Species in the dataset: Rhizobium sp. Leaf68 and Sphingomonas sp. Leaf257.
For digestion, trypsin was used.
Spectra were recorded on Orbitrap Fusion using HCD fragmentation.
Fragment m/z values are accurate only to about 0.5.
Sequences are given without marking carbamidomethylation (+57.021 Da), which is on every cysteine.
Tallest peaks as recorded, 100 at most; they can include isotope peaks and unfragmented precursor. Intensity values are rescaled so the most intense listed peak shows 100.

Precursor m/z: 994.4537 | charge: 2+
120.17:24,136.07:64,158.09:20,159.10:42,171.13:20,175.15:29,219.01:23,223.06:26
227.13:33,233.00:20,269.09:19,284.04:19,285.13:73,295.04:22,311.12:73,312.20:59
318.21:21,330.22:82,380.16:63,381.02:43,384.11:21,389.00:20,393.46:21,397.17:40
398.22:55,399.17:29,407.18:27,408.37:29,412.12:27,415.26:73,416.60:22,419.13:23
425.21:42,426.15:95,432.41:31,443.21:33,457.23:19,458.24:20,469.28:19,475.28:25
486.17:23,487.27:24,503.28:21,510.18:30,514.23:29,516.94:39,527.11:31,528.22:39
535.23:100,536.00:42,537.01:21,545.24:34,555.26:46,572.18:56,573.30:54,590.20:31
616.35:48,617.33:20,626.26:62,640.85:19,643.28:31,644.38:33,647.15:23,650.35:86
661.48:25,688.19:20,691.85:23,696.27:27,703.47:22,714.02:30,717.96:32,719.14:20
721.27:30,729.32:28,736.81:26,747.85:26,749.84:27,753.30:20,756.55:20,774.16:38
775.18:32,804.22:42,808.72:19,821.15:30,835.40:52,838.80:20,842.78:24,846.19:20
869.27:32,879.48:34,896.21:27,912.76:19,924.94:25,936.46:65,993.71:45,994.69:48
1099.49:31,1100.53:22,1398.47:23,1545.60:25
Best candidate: no reliable match
Neutral mass: 1986.893 Da